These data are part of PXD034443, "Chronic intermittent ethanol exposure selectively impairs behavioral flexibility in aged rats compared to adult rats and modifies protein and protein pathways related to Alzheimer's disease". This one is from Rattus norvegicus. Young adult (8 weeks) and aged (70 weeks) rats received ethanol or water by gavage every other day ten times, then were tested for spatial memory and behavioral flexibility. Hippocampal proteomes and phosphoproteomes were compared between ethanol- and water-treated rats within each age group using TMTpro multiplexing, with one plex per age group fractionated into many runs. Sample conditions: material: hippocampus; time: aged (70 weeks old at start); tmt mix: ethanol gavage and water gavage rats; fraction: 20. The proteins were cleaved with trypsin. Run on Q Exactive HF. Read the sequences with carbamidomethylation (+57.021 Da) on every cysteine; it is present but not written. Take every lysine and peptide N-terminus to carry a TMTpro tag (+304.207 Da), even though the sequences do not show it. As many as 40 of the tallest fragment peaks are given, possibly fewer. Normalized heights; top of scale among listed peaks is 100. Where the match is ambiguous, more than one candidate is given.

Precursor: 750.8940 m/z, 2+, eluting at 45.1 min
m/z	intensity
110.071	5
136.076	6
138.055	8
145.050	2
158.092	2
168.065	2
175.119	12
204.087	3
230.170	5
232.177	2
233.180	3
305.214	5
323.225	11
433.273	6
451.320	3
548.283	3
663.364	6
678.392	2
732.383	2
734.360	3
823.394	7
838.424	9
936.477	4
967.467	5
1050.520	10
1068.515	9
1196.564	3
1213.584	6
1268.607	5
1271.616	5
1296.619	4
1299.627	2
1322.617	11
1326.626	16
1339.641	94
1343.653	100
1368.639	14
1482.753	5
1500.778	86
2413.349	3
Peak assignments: [(1500.778, "parent"), (175.119, "y1"), (1050.520, "b6"), (1068.515, "y8"), (838.424, "y6"), (823.394, "b4"), (663.364, "b3"), (1213.584, "b7"), (136.076, "imm Y"), (433.273, "b1"), (305.214, "cleaved tag"), (967.467, "y7"), (936.477, "b5"), (1196.564, "b7-NH3"), (548.283, "y4-NH3"), (678.392, "y5"), (158.092, "y1-NH3")]
Peptide call: QTECLNYIR (almost certain)
Precursor error: +0.5 ppm; Matched intensity: 37%; Precursor neutral mass: 1499.773 Da; Order not fixed by the main ion series: none